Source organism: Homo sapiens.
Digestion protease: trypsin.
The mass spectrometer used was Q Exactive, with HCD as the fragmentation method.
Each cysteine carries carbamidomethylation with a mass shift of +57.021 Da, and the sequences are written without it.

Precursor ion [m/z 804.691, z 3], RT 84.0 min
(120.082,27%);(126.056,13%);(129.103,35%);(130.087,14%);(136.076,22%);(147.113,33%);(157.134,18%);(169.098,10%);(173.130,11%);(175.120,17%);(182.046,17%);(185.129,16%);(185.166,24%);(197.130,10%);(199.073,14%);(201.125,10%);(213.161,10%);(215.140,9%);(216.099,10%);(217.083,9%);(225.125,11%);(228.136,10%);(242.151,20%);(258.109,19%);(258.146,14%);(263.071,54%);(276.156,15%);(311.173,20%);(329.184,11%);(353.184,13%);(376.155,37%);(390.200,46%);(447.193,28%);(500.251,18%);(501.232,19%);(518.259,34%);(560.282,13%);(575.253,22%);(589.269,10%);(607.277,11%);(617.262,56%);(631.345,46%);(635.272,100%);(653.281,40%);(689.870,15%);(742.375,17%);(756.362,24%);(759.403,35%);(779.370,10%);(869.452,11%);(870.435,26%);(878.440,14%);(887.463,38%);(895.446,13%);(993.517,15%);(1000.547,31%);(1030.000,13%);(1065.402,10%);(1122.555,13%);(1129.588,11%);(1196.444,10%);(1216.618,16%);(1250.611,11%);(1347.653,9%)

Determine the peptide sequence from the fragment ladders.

The 3+ precursor ion, m/z 804.691, has neutral mass 2411.051 Da.

y series | from C-terminus | start H2O + H+ (19.018):
y1 147.113: +128.095 = K
y2 276.156: +129.043 = E
y3 390.200: +114.044 = N
y4 518.259: +128.059 = Q
y5 631.345: +113.086 = L/I
y6 759.403: +128.058 = Q
y7 887.463: +128.060 = Q
y8 1000.547: +113.084 = L/I
y9 1129.588: +129.041 = E
y10 1216.618: +87.030 = S
y11 1347.653: +131.035 = M
The last y ion falls 1064.41 short of MH+, which corresponds to an unassigned stretch

b series | from N-terminus | start H+ (1.007):
b2 263.071: +262.064 = tentatively D + M(+15.99), or M + M, order unknown
b3 376.155: +113.084 = L/I
b4 447.193: +71.038 = A
b5 575.253: +128.060 = Q
b? 1065.402: +490.149 = an unassigned stretch
b? 1196.444: +131.042 = M

Partial sequence: [262.064 Da]LAQ[490.149 Da]MSELQQLQNEK. Each L may be isoleucine.

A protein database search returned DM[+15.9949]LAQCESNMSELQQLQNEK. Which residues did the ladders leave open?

262.064: DM[+15.9949], 262.062 by calculation
490.149: C[+57.0215]ESN, 490.148 by calculation
Peptide mass: 2411.040 Da (calculated).

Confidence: high, 99%
Matched peaks:
y1-H2O+: 129.10
y1-NH3+: 130.09
y1+: 147.11
LA-CO internal: 157.13
LA internal: 185.13
b2-CH4SO+: 199.07
ES internal: 217.08
LQ internal: 242.15
y2-H2O+: 258.15
b2+: 263.07
y2+: 276.16
b3+: 376.16
y3+: 390.20
b4+: 447.19
y4-H2O+: 500.25
y4-NH3+: 501.23
y4+: 518.26
b5+: 575.25
y5+: 631.35
y6-NH3+: 742.38
y6+: 759.40
y7-H2O+: 869.45
y7-NH3+: 870.44
y7+: 887.46
y8+: 1000.55
b9+: 1065.40
y9+: 1129.59
b10+: 1196.44
y10+: 1216.62
y11+: 1347.65